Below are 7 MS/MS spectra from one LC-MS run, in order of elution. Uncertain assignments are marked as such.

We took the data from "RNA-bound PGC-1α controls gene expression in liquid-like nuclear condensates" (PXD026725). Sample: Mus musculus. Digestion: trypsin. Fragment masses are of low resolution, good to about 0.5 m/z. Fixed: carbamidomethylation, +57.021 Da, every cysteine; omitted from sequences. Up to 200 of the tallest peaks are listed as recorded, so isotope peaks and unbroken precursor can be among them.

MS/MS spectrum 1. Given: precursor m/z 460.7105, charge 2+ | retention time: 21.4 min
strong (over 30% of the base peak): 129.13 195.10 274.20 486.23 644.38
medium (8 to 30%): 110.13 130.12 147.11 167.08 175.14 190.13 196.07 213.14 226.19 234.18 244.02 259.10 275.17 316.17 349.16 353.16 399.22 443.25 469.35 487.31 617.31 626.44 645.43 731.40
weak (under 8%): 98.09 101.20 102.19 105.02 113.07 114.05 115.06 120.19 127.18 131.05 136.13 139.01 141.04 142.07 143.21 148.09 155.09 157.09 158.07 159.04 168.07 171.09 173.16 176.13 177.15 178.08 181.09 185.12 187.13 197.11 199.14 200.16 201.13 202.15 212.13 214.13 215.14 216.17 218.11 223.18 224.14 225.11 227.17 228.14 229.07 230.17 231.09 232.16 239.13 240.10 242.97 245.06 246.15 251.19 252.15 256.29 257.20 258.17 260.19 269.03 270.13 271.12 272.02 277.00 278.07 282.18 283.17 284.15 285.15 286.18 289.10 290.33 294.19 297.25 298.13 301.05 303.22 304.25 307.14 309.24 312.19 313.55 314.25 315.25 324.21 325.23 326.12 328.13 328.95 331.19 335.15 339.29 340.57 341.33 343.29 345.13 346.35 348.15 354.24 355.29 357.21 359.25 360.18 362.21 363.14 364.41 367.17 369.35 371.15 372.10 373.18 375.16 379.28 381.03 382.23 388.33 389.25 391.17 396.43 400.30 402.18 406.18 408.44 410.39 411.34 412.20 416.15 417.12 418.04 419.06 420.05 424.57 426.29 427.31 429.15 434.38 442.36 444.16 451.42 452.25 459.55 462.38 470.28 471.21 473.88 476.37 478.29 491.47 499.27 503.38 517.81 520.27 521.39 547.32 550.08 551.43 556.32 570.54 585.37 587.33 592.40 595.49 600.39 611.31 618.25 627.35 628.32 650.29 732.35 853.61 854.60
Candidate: EM(ox)GTPDVR
Confidence in the match: confident
Runners-up: none
Formula: C36H61N11O15S | Matched intensity: 24% | Protein: Large ribosomal subunit protein eL31 (Rpl31, P62900) | Neutral mass: 919.406 Da
Marked peaks:
175.14: y1
274.20: y2
389.25: y3
486.23: y4
244.02: y4^2
644.38: y6
626.44: y6-H2O
259.10: b2-H2O
316.17: b3-H2O
487.31: y4 iso1
645.43: y6 iso1

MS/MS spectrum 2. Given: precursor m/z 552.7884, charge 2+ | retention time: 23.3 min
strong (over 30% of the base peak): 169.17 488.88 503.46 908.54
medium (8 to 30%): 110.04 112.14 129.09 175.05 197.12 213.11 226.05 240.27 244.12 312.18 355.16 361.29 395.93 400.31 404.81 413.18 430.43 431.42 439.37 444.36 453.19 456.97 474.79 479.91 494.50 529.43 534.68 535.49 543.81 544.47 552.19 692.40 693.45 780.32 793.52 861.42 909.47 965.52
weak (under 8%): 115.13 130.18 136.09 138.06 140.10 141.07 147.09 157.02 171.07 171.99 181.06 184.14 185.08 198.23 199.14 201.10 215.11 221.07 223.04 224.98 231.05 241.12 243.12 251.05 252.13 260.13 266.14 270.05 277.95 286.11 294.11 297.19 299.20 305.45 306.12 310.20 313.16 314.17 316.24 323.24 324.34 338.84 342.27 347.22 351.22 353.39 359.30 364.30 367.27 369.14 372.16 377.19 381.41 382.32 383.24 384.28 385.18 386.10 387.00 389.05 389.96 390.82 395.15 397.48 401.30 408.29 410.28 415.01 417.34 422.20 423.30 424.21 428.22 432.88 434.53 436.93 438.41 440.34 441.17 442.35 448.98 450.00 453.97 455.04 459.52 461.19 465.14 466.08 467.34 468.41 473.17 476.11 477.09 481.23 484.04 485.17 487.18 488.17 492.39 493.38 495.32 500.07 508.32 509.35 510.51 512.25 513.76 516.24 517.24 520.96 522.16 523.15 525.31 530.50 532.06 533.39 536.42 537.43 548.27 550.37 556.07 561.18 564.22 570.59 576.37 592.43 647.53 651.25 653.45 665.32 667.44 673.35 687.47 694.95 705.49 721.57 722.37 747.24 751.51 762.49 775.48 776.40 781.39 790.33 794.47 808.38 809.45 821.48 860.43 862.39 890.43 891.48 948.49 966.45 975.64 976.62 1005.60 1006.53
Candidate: none found
Neutral mass: 1103.562 Da

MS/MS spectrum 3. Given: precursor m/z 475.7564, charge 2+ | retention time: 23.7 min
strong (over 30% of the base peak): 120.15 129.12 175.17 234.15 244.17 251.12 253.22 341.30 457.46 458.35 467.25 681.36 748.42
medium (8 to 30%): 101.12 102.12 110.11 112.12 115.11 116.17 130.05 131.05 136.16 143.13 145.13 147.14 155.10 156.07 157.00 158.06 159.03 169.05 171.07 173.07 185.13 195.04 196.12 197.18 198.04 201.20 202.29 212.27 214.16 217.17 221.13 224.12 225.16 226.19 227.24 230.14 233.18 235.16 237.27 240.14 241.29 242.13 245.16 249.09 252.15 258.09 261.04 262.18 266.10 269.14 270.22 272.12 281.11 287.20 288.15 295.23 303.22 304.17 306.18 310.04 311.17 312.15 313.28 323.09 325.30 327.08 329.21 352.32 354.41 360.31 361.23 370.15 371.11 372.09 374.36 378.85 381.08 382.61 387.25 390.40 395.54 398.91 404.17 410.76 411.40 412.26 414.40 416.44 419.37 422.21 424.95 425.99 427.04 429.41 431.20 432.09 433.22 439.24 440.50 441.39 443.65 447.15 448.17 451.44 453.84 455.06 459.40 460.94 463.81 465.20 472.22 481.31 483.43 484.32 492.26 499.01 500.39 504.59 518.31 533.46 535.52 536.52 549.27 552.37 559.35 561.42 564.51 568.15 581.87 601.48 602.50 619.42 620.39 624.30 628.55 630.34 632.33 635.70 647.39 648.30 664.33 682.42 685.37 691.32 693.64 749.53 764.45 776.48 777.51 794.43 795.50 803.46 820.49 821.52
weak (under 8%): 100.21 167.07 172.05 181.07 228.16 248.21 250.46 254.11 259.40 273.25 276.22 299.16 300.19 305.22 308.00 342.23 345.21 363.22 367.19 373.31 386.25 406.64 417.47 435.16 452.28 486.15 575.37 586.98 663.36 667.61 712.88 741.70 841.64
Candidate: LRETFER
Confidence in the match: likely
Runners-up: none
Neutral mass: 949.498 Da
Marked peaks:
175.17: y1
304.17: y2
552.37: y4
681.36: y5
341.30: y5^2
270.22: b2
500.39: b4
647.39: b5
776.48: b6
663.36: y5-H2O
253.22: b2-NH3
467.25: prec-H2O^2
120.15: immonium F
648.30: b5 iso1
682.42: y5 iso1
777.51: b6 iso1

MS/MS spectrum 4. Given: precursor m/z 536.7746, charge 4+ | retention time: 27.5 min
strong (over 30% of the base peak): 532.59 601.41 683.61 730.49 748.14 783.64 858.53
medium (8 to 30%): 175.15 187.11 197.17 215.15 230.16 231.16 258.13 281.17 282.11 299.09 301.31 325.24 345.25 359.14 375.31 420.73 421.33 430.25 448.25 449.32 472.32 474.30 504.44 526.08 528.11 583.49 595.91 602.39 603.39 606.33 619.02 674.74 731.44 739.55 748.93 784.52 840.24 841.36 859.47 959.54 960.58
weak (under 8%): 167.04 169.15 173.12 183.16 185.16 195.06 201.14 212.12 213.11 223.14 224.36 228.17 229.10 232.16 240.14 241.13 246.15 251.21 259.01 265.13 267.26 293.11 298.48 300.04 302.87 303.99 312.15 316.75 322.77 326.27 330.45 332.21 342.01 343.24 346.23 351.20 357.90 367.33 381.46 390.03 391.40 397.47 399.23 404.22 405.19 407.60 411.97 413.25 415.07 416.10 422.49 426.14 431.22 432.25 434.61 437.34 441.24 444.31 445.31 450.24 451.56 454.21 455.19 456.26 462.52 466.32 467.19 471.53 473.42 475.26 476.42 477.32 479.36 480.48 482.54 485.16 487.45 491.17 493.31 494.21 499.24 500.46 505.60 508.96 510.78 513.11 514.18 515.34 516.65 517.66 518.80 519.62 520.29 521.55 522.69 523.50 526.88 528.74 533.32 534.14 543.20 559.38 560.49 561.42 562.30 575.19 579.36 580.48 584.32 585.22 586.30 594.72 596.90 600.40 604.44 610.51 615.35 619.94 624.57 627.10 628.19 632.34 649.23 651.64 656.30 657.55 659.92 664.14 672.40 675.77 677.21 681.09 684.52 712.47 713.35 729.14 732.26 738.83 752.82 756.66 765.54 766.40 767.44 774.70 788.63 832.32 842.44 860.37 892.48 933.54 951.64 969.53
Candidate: unknown
Neutral mass: 2143.069 Da

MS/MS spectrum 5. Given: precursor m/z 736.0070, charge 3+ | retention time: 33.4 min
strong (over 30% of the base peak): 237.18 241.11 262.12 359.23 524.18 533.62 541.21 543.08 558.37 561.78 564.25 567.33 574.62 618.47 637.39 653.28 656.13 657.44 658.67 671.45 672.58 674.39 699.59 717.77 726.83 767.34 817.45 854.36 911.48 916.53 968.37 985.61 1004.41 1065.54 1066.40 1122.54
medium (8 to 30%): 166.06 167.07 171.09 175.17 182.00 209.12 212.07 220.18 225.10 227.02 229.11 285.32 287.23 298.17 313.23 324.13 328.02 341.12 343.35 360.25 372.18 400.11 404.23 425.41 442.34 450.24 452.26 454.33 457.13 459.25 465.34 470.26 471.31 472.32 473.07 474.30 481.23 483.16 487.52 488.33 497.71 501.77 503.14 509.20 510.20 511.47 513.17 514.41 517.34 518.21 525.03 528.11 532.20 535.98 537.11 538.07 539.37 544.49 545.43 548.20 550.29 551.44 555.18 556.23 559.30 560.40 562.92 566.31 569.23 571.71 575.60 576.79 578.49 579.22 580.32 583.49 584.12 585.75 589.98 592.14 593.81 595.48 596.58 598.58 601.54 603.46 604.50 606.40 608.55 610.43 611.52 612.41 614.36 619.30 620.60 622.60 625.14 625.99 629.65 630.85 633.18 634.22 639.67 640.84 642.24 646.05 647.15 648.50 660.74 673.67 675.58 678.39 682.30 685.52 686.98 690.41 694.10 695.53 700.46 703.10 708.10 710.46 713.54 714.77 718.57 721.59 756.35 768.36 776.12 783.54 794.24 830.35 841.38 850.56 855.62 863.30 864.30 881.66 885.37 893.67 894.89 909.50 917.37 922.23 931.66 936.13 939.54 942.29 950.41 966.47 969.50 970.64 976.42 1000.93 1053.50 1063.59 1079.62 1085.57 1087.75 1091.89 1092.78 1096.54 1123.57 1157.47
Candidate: VHSPSGAVEECHVSELEPDK
Confidence in the match: possible
Runners-up: none
Neutral mass: 2204.999 Da
Marked peaks:
262.12: y2
359.23: y3
817.45: y7
916.53: y8
1053.50: y9
567.33: y15^3
893.67: y16^2
985.61: y18^2
657.44: y18^3
237.18: b2
324.13: b3
646.05: b12^2
695.53: b13^2
360.25: y3 iso1
917.37: y8 iso1

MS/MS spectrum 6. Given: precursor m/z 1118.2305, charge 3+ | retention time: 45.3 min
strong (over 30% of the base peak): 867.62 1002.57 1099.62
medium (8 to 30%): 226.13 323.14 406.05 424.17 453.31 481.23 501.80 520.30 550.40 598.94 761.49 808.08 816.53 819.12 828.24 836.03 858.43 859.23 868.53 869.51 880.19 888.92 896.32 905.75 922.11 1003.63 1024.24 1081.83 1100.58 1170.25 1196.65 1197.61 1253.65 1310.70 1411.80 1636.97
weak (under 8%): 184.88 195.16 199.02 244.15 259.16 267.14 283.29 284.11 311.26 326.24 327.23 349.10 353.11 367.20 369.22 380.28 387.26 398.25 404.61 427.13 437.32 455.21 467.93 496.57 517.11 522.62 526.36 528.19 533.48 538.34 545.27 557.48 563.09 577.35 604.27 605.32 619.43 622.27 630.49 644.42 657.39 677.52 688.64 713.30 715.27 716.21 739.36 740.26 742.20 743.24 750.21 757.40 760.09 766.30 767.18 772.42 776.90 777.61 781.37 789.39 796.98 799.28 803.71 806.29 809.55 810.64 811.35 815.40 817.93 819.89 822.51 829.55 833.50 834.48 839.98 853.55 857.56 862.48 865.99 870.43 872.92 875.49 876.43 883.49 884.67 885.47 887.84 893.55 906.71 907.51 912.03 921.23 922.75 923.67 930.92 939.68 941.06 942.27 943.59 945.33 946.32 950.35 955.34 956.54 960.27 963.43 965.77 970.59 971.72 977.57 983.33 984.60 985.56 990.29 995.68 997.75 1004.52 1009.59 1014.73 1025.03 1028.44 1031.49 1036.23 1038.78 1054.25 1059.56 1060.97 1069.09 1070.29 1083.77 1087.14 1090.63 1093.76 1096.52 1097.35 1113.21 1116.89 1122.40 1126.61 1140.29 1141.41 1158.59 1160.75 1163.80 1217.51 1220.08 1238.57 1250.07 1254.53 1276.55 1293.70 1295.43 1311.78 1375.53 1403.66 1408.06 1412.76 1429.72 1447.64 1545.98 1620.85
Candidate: not identified
Neutral mass: 3351.670 Da

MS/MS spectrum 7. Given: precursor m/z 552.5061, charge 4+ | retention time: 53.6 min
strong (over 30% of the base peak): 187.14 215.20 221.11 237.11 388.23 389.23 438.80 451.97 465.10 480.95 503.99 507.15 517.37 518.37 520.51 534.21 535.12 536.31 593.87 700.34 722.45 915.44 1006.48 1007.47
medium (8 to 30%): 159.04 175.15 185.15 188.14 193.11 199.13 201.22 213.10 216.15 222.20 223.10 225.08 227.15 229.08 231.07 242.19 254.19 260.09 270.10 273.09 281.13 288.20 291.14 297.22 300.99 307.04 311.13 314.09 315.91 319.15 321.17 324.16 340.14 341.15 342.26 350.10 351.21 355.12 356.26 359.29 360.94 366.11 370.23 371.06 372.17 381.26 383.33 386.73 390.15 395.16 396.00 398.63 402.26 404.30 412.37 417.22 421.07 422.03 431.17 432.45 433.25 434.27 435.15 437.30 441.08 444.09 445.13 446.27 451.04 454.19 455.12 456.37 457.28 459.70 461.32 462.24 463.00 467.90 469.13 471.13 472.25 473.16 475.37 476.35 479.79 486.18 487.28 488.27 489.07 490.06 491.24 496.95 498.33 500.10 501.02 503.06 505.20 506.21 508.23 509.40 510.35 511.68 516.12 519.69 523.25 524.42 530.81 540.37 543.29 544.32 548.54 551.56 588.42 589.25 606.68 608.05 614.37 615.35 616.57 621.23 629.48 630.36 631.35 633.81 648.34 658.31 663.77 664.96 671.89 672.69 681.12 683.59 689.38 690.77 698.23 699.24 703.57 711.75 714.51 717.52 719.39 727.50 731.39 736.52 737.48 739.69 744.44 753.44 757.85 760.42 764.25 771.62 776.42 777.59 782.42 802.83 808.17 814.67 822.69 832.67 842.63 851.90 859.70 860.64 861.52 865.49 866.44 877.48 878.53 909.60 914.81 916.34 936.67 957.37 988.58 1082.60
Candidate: unidentified
Neutral mass: 2205.995 Da